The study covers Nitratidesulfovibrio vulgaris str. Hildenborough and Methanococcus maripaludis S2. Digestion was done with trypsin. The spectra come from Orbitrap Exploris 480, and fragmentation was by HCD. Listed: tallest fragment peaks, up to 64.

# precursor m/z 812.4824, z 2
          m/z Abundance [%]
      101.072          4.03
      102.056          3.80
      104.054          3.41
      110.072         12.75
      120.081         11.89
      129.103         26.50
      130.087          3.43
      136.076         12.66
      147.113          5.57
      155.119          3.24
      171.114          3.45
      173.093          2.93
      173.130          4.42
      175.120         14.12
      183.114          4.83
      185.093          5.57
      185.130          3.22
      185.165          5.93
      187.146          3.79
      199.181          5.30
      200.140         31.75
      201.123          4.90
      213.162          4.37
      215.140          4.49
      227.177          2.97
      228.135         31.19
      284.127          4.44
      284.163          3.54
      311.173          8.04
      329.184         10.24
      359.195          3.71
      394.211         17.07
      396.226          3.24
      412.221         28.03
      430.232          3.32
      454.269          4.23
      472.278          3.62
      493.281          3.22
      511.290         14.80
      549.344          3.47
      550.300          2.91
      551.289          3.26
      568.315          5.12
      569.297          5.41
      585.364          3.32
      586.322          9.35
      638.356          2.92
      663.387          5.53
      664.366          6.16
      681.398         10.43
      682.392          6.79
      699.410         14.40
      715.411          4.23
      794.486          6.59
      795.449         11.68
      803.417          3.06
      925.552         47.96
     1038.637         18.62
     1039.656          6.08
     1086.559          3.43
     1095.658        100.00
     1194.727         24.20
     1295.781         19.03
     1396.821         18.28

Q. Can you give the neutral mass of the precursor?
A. That works out to 1622.950 Da: (m/z − 1.00728) × 2.

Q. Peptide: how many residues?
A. Residue count: 16.

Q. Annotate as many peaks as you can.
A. 175.120 (y1) | 715.411 (y7) | 925.552 (y9) | 1038.637 (y10) | 1095.658 (y11) | 1194.727 (y12) | 1295.781 (y13) | 1396.821 (y14) | 228.135 (b2) | 329.184 (b3) | 430.232 (b4) | 586.322 (b6) | 699.410 (b7) | 311.173 (b3-H2O) | 412.221 (b4-H2O) | 511.290 (b5-H2O) | 568.315 (b6-H2O) | 569.297 (b6-NH3) | 681.398 (b7-H2O) | 794.486 (b8-H2O) | 200.140 (a2) | 171.114 (internal GL) | 173.130 (internal TV-CO) | 183.114 (internal TV-H2O) | 185.130 (internal AI) | 187.146 (internal IT-CO) | 199.181 (internal LI-CO) | 201.123 (internal TV) | 215.140 (internal IT) | 227.177 (internal LI) | 359.195 (internal TTVG) | 396.226 (internal PGGAI) | 102.056 (E immonium)

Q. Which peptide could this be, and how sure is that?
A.
  NITTVGLIPGGAIIER [99%]

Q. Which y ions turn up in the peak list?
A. y1, y7, y9, y10, y11, y12, y13 and y14.

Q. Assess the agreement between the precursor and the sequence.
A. Calculated m/z: 812.4751; error: +9.0 ppm.

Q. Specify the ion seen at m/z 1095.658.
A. The ion y11 gives the peak at m/z 1095.658; it corresponds to the last 11 residues (GLIPGGAIIER), charge 1+.

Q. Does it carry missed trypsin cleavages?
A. There are none.